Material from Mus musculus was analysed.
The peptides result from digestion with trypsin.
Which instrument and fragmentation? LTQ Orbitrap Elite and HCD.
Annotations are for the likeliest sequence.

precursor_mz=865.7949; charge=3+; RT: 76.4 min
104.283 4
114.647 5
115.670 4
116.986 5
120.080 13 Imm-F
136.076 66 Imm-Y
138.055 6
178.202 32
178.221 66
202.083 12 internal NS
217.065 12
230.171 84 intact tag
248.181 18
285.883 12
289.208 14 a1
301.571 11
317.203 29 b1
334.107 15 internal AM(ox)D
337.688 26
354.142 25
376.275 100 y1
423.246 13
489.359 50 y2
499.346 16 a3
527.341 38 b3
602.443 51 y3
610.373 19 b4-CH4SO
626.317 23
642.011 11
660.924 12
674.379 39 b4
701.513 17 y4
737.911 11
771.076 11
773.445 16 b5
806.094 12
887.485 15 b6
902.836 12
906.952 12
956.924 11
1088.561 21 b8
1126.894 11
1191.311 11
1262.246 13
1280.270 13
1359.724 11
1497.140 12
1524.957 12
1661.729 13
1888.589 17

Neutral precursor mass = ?
It comes to 2594.363 Da, via (m/z − 1.00728) × 3.

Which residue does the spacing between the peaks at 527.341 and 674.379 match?
It works out to 147.038, which fits methionine (M) with oxidation (residue mass 147.035).

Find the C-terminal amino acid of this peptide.
It is lysine (K).

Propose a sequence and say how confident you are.
(tmt)-SPLM(ox)VNSNYYAM(ox)DFVLIK(tmt)
Confidence: 0.99
Other possibilities: none in contention

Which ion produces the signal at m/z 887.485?
What appears at m/z 887.485 is b6, namely the first 6 residues (SPLMVN), charge 1+.

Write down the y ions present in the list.
y1, y2, y3 and y4.